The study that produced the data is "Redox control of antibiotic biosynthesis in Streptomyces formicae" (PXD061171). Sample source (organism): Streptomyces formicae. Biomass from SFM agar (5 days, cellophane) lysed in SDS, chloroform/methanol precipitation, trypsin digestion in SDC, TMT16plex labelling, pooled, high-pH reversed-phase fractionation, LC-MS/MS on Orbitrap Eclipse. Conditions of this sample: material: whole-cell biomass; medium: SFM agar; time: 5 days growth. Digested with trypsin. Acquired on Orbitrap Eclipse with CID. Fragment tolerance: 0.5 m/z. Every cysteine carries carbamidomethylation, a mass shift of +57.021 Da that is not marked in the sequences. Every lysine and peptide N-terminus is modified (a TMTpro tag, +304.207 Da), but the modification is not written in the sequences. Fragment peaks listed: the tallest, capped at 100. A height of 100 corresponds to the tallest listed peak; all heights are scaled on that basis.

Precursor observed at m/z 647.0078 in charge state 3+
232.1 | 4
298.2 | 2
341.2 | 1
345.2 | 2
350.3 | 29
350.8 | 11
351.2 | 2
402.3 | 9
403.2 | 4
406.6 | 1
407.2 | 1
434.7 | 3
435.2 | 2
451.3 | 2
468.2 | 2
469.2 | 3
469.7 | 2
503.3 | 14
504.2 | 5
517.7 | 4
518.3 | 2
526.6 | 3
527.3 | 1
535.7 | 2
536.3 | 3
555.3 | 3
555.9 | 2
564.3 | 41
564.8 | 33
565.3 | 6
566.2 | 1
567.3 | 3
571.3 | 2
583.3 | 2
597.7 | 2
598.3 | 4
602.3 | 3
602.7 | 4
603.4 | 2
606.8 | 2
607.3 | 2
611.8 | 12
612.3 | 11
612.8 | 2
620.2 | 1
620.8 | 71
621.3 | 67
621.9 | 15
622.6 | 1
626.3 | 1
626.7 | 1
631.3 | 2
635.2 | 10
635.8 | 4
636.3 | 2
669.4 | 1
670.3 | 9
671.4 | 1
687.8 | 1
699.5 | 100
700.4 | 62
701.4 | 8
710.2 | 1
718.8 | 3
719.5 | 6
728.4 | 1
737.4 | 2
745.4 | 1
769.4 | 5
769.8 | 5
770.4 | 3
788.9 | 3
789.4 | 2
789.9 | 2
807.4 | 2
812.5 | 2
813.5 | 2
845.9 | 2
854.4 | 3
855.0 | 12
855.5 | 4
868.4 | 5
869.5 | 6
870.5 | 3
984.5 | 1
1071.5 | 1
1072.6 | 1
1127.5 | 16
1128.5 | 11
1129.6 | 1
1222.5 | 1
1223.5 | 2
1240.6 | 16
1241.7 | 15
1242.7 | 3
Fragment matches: y2 +GR = 232.1 | y4 +GI = 402.3 | y5 +T = 503.3 | y6 +V = 602.3 | y7 +P = 699.5 | y7++ = 350.3 | y8 +L = 812.5 | y9 +G = 869.5 | y9++ = 435.2 | y11++ +SD = 536.3 | y13++ +PT = 635.2 | b3 +YDS = 670.3 | b5 +PT = 868.4 | b8 +SDG = 1127.5 | b8++ = 564.3 | b9 +L = 1240.6 | b9++ = 620.8 | b11++ +PV = 718.8 | b12++ +T = 769.4 | b14++ +GI = 854.4 | b9-H2O++ = 611.8 | b13-H2O++ = 788.9 | y5 13C = 504.2 | b3 13C = 671.4 | y9 13C = 870.5 | b8 13C = 1128.5 | b9 13C = 1241.7
Peptide call: YDSPTSDGLPVTGIGR (0.99)
Elemental formula: C78[13C]7H136N20[15N]2O29
Error: -0.2 ppm
Bond coverage: 9 of 15
Neutral mass: 1938.002 Da
Termini: one end was not made by the enzyme
Order not fixed by the main ion series: Y1-S3, P4-T5, S6-D7, G13-I14, G15-R16